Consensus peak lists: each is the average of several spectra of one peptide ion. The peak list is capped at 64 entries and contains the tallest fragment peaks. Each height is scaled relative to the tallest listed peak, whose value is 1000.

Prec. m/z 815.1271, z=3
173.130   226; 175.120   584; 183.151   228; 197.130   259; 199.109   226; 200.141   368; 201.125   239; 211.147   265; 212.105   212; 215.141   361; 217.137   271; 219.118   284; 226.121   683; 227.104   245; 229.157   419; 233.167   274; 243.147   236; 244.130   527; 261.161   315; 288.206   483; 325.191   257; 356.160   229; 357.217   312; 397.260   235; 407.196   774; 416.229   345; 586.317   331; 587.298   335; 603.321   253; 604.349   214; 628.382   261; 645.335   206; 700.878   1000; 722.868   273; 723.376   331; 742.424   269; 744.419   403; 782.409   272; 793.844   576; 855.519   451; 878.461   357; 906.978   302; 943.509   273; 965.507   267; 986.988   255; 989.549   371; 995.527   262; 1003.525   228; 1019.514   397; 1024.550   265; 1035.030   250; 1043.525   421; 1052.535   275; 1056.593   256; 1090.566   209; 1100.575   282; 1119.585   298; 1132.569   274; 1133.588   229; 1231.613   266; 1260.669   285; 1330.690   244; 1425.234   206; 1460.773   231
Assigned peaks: y1 = 175.120, y4 = 416.229, y6 = 628.382, y7 = 742.424, y8 = 855.519, y19-NH3++ = 1056.593, b12 = 1260.669, b13-NH3 = 1330.690, b14 = 1460.773
Putative peptide: VSAGYGDRIILDSIKLNLVPGSR
Confidence in the match: fairly confident
Modifications: none; Molecular formula: C108H183N31O33; Bonds covered: 7 of 22; Protein: Probable ATP-binding protein YheS (yheS, P63389); Location: 318-340; Protein's organism: Escherichia coli; Stretches of unproven order: V1-D12, S13-I14, L18-V19, P20-S22

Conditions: The sample is from Escherichia coli. Fragmentation by HCD.